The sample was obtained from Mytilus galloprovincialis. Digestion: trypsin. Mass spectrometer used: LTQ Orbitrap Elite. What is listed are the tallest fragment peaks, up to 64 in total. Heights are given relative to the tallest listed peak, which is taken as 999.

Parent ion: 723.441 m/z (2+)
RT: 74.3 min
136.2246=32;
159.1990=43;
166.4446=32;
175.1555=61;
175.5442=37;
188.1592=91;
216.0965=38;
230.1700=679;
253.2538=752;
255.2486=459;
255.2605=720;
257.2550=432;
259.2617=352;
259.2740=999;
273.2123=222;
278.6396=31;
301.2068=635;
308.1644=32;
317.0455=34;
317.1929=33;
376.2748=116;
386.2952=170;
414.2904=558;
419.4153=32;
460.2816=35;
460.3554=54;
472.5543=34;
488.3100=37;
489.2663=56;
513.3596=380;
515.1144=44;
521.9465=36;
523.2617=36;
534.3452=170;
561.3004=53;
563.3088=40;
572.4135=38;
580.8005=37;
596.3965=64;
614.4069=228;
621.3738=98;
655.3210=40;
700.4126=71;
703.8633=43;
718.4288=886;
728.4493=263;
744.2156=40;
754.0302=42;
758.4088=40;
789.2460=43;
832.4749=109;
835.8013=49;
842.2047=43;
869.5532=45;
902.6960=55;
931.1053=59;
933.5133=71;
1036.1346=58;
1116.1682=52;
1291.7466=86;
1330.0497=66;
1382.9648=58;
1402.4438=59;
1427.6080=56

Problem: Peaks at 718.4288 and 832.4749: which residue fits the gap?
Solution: The gap comes to 114.0461. The residue that fits is asparagine (N), residue mass 114.0429.

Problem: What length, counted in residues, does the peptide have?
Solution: Residue count: 10.

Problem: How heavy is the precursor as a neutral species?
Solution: Subtract 1.00728 from the m/z and multiply the result by 2: 1444.867 Da.

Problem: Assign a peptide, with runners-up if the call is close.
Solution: [TMT6plex]-AIVTNPSGTK[TMT6plex] [confident]

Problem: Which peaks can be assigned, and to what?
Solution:
intact tag: 230.1700
a1: 273.2123
b1: 301.2068
y1: 376.2748
a2: 386.2952
b2: 414.2904
b3: 513.3596
y3: 534.3452
b4-H2O: 596.3965
b4: 614.4069
y4: 621.3738
y5-H2O: 700.4126
y5: 718.4288
b5: 728.4493
y6: 832.4749
y7: 933.5133

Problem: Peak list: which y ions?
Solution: y1, y3, y4, y5, y6 and y7.

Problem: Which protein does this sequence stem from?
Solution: Calponin-homology (CH) domain-containing protein (MGAL_10B092334B, A0A8B6CEG0), residues 1426 to 1435.